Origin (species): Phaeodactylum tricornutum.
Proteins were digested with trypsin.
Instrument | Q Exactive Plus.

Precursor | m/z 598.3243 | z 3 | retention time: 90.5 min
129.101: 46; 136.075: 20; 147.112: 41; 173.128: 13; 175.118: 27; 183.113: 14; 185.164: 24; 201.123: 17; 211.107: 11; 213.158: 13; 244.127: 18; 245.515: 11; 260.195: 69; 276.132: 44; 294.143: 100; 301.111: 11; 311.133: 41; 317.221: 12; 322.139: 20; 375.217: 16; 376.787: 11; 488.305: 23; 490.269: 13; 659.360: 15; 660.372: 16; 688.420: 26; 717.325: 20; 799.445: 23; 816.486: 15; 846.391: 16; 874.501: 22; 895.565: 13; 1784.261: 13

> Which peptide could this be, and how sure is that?
QAQFQNFLQSLLDLK
Estimated confidence: 0.99
Not ruled out: none

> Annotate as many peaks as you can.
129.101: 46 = y1-H2O; 136.075: 20 = ?; 147.112: 41 = y1; 173.128: 13 = ?; 175.118: 27 = ?; 183.113: 14 = ?; 185.164: 24 = ?; 201.123: 17 = ?; 211.107: 11 = ?; 213.158: 13 = ?; 244.127: 18 = ?; 245.515: 11 = ?; 260.195: 69 = y2; 276.132: 44 = ?; 294.143: 100 = ?; 301.111: 11 = ?; 311.133: 41 = b3-NH3; 317.221: 12 = ?; 322.139: 20 = ?; 375.217: 16 = ?; 376.787: 11 = ?; 488.305: 23 = y4; 490.269: 13 = ?; 659.360: 15 = ?; 660.372: 16 = ?; 688.420: 26 = y6; 717.325: 20 = b6; 799.445: 23 = y7-NH3; 816.486: 15 = ?; 846.391: 16 = b7-H2O; 874.501: 22 = ?; 895.565: 13 = ?; 1784.261: 13 = ?

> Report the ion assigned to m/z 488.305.
Peak m/z 488.305 -> y4: the last 4 residues (LDLK), charge 1+.

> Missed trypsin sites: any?
No missed cleavages.

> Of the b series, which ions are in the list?
b6.

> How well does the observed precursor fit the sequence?
Theoretical m/z 598.3246; mass error -0.5 ppm.